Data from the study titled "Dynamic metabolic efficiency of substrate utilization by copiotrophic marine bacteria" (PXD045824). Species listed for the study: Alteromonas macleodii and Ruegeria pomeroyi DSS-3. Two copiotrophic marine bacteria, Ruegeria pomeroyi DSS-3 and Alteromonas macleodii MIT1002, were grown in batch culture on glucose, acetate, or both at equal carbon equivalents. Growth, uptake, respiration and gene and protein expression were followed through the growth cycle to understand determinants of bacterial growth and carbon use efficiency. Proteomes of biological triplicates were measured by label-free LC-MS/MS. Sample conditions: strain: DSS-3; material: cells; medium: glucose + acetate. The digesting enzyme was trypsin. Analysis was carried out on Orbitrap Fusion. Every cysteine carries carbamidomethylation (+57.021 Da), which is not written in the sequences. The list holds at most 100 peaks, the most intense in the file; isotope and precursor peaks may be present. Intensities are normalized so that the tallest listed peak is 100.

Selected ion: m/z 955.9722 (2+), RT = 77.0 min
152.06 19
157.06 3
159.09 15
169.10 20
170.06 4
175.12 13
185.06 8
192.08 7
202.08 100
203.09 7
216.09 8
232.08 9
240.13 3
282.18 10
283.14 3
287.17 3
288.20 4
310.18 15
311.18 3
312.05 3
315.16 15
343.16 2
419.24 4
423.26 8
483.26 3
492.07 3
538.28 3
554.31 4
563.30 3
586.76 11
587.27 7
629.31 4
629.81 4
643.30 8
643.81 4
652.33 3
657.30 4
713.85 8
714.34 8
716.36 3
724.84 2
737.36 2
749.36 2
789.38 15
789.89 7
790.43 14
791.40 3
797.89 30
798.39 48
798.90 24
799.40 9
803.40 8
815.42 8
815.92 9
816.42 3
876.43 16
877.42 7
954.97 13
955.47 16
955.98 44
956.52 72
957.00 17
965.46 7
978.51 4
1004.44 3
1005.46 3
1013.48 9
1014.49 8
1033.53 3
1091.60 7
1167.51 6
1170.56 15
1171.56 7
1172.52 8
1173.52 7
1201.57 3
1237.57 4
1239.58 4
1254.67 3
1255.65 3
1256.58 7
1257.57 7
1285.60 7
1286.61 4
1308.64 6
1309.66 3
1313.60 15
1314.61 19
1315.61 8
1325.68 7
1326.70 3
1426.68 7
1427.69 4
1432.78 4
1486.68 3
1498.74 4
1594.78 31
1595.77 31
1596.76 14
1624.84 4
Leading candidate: AAWEQAYLSTPHGQPVR
Certainty: strong
Runners-up: n/a
PTMs: none; Calculated monoisotopic mass: 1909.9435 Da; Error: -7.1 ppm; Intensity explained: 13%; Backbone bonds with an ion: 6 of 16; Protein: Nitrile hydratase beta subunit-like N-terminal domain-containing protein (SPO1316, Q5LTU6); Position in protein: 91-107; Protein's organism: Ruegeria pomeroyi; Measured neutral mass: 1909.930 Da; Order not shown by the fragments: A1-Q5, S9-T10, P11-V16
Labelled peaks:
159.09: W immonium
175.12: y1
657.30: b6
790.43: y7
876.43: y15-NH3 2+
955.98: precursor 2+
978.51: y9
1091.60: y10
1201.57: b11-NH3
1254.67: y11
1325.68: y12
Looks chimeric with: SNIPALGGWHSHNDLYK, 2+, precursor 954.97. Ions: b2 202.08, y2 310.18, b3 315.16, y3 423.26, b5 483.26, y4 538.28, y5 652.33, y8 1013.48, y10 1256.58, y11 1313.60, y12 1426.68, b14 1486.68, y14 1594.78